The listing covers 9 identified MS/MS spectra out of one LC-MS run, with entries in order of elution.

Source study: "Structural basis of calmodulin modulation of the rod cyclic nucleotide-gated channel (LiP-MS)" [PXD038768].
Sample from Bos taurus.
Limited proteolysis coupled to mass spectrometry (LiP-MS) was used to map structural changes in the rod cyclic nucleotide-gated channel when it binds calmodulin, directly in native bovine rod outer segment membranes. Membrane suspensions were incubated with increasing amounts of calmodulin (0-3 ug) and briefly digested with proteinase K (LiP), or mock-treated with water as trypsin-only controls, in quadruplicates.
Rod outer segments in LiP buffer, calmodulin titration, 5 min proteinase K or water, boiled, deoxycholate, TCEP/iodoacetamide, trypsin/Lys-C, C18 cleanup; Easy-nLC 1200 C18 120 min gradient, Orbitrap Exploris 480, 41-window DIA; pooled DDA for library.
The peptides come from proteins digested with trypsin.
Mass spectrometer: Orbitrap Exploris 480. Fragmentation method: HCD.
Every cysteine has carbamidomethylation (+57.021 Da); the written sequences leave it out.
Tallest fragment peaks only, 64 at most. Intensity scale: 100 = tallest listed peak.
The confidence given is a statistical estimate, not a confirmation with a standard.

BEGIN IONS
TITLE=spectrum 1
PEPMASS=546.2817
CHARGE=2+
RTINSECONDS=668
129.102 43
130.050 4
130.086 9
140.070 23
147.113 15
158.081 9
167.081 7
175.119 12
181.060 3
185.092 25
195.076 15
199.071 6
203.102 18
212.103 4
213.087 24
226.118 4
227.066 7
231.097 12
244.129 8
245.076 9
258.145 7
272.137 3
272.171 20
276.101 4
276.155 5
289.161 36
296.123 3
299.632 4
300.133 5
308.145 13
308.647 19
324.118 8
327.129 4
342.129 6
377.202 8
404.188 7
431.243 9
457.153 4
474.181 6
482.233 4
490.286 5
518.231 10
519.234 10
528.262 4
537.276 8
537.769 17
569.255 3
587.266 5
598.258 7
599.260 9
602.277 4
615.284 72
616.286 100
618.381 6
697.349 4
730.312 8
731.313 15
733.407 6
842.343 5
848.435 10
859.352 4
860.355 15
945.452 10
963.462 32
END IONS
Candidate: KDDDKLTEK 0.99
Modified residues: none
Molecular formula: C45H78N12O19
Calculated monoisotopic mass: 1090.5506 Da
Backbone bonds with an ion: 8 of 8
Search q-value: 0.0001
Order not fixed by the main ion series: none
Labelled peaks: y(1) 147.113 | y(2) 276.155 | y(3) 377.202 | y(4) 490.286 | y(5) 618.381 | y(6) 733.407 | y(7) 848.435 | y(8) 963.462 | y(8)^2 482.233 | b(2) 244.129 | b(4) 474.181 | b(5) 602.277 | b(8) 945.452 | y(1)-H2O 129.102 | y(1)-NH3 130.086 | y(2)-H2O 258.145 | b(2)-H2O 226.118 | b(3)-NH3 342.129 | b(4)-NH3 457.153 | b(6)-H2O 697.349 | precursor-H2O^2 537.276 | precursor-NH3^2 537.769

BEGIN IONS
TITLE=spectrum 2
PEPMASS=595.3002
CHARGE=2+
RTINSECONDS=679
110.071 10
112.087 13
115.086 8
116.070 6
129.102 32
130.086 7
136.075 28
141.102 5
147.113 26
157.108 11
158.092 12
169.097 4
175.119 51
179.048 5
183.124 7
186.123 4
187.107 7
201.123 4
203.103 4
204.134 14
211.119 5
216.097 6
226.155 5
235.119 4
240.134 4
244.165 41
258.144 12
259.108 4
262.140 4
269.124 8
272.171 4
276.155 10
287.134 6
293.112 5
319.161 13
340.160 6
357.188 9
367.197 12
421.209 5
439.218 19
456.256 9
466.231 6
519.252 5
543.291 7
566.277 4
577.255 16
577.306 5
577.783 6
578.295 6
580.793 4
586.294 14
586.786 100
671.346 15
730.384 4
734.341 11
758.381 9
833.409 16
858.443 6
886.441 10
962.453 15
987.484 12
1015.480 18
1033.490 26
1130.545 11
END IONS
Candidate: RAEVSQSQER 0.99
Modified residues: none
Molecular formula: C46H80N18O19
Calculated monoisotopic mass: 1188.5847 Da
Backbone bonds with an ion: 9 of 9
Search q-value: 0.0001
Order not fixed by the main ion series: none
Labelled peaks: y(1) 175.119 | y(4) 519.252 | y(6) 734.341 | y(7) 833.409 | y(8) 962.453 | y(9) 1033.490 | b(3) 357.188 | b(4) 456.256 | b(5) 543.291 | b(6) 671.346 | b(7) 758.381 | b(8) 886.441 | b(9) 1015.480 | y(1)-H2O 157.108 | y(1)-NH3 158.092 | y(2)-NH3 287.134 | b(2)-NH3 211.119 | b(3)-NH3 340.160 | a(7) 730.384 | a(8) 858.443 | a(9) 987.484 | precursor-H2O^2 586.294 | precursor-NH3^2 586.786 | int. VS-H2O 169.097 | int. VS 187.107 | int. SQ 216.097 | immonium R-NH3 112.087

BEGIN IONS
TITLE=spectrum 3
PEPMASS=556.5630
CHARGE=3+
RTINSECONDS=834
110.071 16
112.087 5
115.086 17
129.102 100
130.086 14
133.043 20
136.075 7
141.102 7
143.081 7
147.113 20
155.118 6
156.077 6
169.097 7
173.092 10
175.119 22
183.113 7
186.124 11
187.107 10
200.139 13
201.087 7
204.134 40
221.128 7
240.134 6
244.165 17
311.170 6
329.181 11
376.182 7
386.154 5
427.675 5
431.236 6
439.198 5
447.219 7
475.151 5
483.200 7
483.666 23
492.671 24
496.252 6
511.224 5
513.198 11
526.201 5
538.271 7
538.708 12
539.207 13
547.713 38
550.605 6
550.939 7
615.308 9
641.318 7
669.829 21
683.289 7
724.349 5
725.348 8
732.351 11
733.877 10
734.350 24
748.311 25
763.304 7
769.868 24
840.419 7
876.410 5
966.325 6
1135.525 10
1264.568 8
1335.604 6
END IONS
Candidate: AACSCNQKPCSCPK 0.90
Modified residues: only the fixed ones
Molecular formula: C63H106N22O23S4
Calculated monoisotopic mass: 1666.6684 Da
Backbone bonds with an ion: 6 of 13
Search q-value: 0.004
Order not fixed by the main ion series: S4-Q7, P9-C12
Labelled peaks: y(1) 147.113 | y(2) 244.165 | y(6) 748.311 | y(7) 876.410 | y(11)^2 683.289 | y(12)^2 763.304 | b(2) 143.081 | y(1)-H2O 129.102 | y(1)-NH3 130.086 | a(2) 115.086 | immonium C(cam) 133.043

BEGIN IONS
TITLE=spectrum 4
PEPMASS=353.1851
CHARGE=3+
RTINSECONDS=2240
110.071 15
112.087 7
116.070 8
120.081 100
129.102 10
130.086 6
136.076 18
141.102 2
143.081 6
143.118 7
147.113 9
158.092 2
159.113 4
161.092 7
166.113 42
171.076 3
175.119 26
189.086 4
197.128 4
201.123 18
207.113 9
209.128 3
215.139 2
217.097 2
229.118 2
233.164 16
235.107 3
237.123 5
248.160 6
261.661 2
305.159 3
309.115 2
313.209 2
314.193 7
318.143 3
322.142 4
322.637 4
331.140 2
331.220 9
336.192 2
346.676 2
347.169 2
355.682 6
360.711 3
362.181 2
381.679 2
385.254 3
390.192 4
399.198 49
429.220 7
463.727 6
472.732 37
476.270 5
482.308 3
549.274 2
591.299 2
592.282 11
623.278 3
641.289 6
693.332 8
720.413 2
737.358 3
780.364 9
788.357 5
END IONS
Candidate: LFSTYDRR 0.99
Modified residues: none
Molecular formula: C47H72N14O14
Calculated monoisotopic mass: 1056.5352 Da
Backbone bonds with an ion: 6 of 7
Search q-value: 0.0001
Order not fixed by the main ion series: Y5-D6
Labelled peaks: y(1) 175.119 | y(2) 331.220 | y(2)^2 166.113 | y(4)^2 305.159 | y(5)^2 355.682 | y(6)^2 399.198 | y(7)^2 472.732 | y(1)-NH3 158.092 | y(2)-H2O 313.209 | y(2)-NH3 314.193 | y(3)-NH3 429.220 | y(4)-H2O 591.299 | y(4)-NH3 592.282 | y(5)-NH3 693.332 | y(5)-H2O^2 346.676 | y(5)-NH3^2 347.169 | y(6)-NH3 780.364 | y(6)-H2O^2 390.192 | y(7)-H2O^2 463.727 | a(2) 233.164 | int. ST-CO 161.092 | int. ST-H2O 171.076 | int. ST 189.086 | int. FS-CO 207.113 | int. FS-H2O 217.097 | int. FS 235.107 | immonium R-NH3 112.087 | immonium F 120.081 | immonium Y 136.076

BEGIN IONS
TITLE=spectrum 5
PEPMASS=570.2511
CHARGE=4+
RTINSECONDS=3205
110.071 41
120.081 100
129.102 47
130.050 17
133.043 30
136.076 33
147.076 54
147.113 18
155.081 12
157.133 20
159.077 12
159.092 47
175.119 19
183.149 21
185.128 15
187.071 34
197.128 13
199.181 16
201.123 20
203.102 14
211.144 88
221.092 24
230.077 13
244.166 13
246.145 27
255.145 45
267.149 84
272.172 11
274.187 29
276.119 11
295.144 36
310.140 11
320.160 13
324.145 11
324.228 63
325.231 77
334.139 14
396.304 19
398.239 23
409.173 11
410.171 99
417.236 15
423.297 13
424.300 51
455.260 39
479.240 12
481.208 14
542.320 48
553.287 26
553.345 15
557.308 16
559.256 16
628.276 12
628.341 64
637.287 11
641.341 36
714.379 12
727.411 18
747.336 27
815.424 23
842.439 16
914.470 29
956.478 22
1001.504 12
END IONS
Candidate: AAGHICHPLCSSEGCWGPGPK 0.90
Modified residues: only the fixed ones
Molecular formula: C96H144N30O29S3
Calculated monoisotopic mass: 2276.9878 Da
Backbone bonds with an ion: 8 of 20
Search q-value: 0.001
Order not fixed by the main ion series: A1-H7, P8-L9, S11-C15, P18-G19
Labelled peaks: y(1) 147.113 | y(2) 244.166 | y(4) 398.239 | y(5) 455.260 | y(6) 641.341 | b(7) 747.336 | b(9)^2 479.240 | b(10)^2 559.256 | y(1)-H2O 129.102 | b(12)-H2O^2 637.287 | immonium H 110.071 | immonium C(cam) 133.043 | immonium W 159.092

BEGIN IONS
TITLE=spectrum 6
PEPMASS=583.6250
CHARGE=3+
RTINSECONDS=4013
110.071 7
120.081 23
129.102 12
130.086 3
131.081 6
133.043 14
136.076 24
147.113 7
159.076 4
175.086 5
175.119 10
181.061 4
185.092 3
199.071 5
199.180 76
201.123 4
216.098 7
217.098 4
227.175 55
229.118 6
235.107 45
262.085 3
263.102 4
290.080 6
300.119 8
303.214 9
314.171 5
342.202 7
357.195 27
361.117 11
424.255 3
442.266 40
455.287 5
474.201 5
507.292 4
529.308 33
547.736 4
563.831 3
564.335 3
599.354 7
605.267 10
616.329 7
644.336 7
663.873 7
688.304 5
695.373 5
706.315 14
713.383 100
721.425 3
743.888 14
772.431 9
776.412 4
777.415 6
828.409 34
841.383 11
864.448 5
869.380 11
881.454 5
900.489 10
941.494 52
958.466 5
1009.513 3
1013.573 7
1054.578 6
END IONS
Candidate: DFCEALLQKDPEKR 0.99
Modified residues: only the fixed ones
Molecular formula: C75H121N21O25S
Calculated monoisotopic mass: 1747.8563 Da
Backbone bonds with an ion: 11 of 13
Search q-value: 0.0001
Order not fixed by the main ion series: D1-F2, P11-E12
Labelled peaks: y(1) 175.119 | y(2) 303.214 | y(4) 529.308 | y(5) 644.336 | y(6) 772.431 | y(7) 900.489 | y(8) 1013.573 | y(8)^2 507.292 | y(9)^2 563.831 | y(10)^2 599.354 | y(11)^2 663.873 | y(12)^2 743.888 | b(2) 263.102 | a(2) 235.107 | int. EAL 314.171 | int. CEA 361.117 | int. CEAL 474.201 | immonium F 120.081 | immonium C(cam) 133.043 | y(9)^2 isotope 564.335
Apparently also in the isolation window: LLLDPSSPPTK (2+), giving y(1) 147.113 | b(2) 227.175 | y(4) 442.266 | b(4) 455.287 | y(6) 616.329 | y(7) 713.383 | y(8) 828.409 | y(9) 941.494 | y(10) 1054.578

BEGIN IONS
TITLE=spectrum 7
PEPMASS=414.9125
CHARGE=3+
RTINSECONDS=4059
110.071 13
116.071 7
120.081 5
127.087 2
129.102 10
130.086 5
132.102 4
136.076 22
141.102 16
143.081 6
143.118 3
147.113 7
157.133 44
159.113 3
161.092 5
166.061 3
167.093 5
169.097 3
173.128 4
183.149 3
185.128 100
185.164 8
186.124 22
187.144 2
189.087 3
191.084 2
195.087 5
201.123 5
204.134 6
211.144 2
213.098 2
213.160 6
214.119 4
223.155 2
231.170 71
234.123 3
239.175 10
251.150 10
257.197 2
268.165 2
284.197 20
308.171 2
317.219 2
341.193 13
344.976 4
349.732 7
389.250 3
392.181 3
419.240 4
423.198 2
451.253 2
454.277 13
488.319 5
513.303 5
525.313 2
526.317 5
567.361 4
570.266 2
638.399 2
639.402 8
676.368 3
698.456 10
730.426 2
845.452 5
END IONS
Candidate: NVLSMPIVNKK 0.90
Modified residues: none
Molecular formula: C55H99N15O15S
Calculated monoisotopic mass: 1241.7166 Da
Backbone bonds with an ion: 5 of 10
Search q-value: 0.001
Order not fixed by the main ion series: N1-V2, L3-M5, P6-I7, N9-K10
Labelled peaks: y(1) 147.113 | y(3) 389.250 | y(4) 488.319 | y(6) 698.456 | y(6)^2 349.732 | b(2) 214.119 | y(1)-H2O 129.102 | y(1)-NH3 130.086 | y(2)-H2O 257.197 | a(2) 186.124

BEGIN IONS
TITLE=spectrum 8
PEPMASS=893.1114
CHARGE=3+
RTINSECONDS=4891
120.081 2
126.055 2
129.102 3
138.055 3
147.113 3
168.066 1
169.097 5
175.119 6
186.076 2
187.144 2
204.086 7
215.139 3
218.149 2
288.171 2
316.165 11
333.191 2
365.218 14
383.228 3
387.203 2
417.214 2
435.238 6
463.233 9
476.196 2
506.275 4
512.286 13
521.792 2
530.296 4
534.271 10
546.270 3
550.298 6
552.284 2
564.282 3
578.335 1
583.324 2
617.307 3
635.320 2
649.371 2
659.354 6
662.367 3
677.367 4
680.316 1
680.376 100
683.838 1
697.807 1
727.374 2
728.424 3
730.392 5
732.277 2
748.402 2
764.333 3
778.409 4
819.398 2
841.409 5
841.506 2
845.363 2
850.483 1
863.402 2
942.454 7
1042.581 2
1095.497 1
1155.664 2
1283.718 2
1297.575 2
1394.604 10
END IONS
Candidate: IHHGALVLSNLQPSDTMVTQCEAR 0.90
Modified residues: only the fixed ones
Molecular formula: C112H185N35O37S2
Calculated monoisotopic mass: 2676.3112 Da
Backbone bonds with an ion: 9 of 23
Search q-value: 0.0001
Order not fixed by the main ion series: I1-V7, S9-N10, P13-D15, T16-M17, T19-A23
Labelled peaks: y(1) 175.119 | y(6) 764.333 | y(7) 863.402 | y(9) 1095.497 | y(12) 1394.604 | y(12)^2 697.807 | b(7) 728.424 | b(8) 841.506 | b(10) 1042.581 | b(10)^2 521.792 | b(11) 1155.664 | b(11)^2 578.335 | b(12) 1283.718

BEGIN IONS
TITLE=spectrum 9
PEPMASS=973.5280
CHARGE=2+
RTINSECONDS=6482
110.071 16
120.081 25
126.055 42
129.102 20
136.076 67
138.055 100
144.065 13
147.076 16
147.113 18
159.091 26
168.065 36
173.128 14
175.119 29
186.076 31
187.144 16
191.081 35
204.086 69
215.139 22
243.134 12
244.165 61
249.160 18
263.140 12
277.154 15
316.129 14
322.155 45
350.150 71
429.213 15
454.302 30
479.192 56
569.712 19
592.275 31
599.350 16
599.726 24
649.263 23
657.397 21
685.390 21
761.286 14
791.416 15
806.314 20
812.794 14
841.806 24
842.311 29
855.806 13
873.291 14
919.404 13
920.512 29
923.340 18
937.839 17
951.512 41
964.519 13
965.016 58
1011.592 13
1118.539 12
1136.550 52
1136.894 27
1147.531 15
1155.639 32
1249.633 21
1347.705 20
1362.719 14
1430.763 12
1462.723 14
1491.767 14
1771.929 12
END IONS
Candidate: TLLRDESLNIFQNLNR 0.90
Modified residues: none
Molecular formula: C84H140N26O27
Calculated monoisotopic mass: 1945.0381 Da
Backbone bonds with an ion: 6 of 15
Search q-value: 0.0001
Order not fixed by the main ion series: T1-L2, L3-R4, E6-I10, F11-Q12, N13-N15
Labelled peaks: y(1) 175.119 | y(6) 791.416 | y(11) 1347.705 | y(12) 1462.723 | b(2) 215.139 | b(5) 599.350 | b(10) 1155.639 | b(12) 1430.763 | b(15) 1771.929 | a(2) 187.144 | precursor-H2O^2 964.519 | precursor-NH3^2 965.016 | immonium F 120.081